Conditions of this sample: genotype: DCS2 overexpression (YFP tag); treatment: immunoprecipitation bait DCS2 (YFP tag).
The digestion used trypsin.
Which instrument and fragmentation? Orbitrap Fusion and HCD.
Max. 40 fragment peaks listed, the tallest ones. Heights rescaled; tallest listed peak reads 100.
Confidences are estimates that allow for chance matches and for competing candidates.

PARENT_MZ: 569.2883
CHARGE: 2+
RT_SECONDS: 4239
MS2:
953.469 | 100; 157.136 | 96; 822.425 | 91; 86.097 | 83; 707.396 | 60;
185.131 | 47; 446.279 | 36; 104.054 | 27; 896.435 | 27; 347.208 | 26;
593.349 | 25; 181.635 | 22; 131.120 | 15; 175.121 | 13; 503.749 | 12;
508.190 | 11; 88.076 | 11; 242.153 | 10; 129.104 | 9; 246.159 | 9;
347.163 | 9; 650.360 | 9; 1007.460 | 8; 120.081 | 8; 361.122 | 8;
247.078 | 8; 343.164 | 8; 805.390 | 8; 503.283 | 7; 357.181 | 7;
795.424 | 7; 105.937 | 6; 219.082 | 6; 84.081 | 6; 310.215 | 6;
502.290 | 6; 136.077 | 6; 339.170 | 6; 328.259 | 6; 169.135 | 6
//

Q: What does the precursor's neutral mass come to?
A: Computed: 1136.562 Da. Method: (m/z − 1.00728) × 2.

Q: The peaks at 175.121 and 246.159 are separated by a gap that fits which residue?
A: It works out to 71.038, which fits alanine (A) (residue mass 71.037).

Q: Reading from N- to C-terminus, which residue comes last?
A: That is arginine (R).

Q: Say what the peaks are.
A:
175.121 → y1+
246.159 → y2+
347.208 → y3+
446.279 → y4+
593.349 → y5+
707.396 → y6+
822.425 → y7+
953.469 → y8+
185.131 → b2+
805.390 → y7-NH3+
157.136 → a2+
219.082 → internal MD-CO
247.078 → internal MD
361.122 → internal MDN
508.190 → internal MDNF
86.097 → imm. L/I
104.054 → imm. M
120.081 → imm. F

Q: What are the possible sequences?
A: ALMDNFVTAR
Estimated confidence: secure

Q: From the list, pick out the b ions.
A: b2.

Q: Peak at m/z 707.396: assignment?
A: That's y6+ at m/z 707.396, in other words the last 6 residues (NFVTAR), charge 1+.

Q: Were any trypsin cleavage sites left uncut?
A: Missed sites: 0.

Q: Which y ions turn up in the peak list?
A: y1, y2, y3, y4, y5, y6, y7 and y8.